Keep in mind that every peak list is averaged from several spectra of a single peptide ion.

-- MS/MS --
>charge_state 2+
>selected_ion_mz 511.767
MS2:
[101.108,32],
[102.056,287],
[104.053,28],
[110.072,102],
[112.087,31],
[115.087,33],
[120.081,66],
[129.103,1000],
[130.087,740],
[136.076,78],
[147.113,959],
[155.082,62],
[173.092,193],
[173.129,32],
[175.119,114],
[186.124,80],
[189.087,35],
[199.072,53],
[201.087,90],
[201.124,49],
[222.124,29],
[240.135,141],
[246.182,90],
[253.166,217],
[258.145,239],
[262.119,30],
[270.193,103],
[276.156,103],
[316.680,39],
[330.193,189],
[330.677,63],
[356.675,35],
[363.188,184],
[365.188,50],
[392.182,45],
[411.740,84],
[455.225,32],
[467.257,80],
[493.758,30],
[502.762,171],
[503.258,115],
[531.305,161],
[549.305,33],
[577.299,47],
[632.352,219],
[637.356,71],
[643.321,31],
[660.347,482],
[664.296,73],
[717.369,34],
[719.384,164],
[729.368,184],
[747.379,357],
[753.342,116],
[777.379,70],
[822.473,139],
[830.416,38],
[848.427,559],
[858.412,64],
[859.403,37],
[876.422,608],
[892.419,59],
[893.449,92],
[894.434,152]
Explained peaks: 147.113 = y1 | 276.156 = y2 | 363.188 = y3 | 753.342 = y6 | 455.225 = y7 2+ | 270.193 = b2 | 531.305 = b4 | 660.347 = b5 | 330.677 = b5 2+ | 747.379 = b6 | 876.422 = b7 | 129.103 = y1-H2O | 130.087 = y1-NH3 | 258.145 = y2-H2O | 892.419 = y7-NH3 | 253.166 = b2-NH3 | 643.321 = b5-NH3 | 729.368 = b6-H2O | 365.188 = b6-H2O 2+ | 858.412 = b7-H2O | 859.403 = b7-NH3 | 632.352 = a5 | 719.384 = a6 | 848.427 = a7 | 502.762 = precursor-H2O 2+ | 503.258 = precursor-NH3 2+ | 262.119 = int FN | 101.108 = Imm-K | 102.056 = Imm-E | 112.087 = Imm-R-NH3 | 120.081 = Imm-F
Ranking: {"IRFNESEK": "99%"}
Intensity explained: 75%; Cleavages seen: 6 of 7; Protein match: D-alanyl-D-alanine carboxypeptidase DacC (dacC, P08506); Organism: Escherichia coli; Order taken from the database: F3-N4

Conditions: This one is from Escherichia coli. Fragment ions were generated by HCD.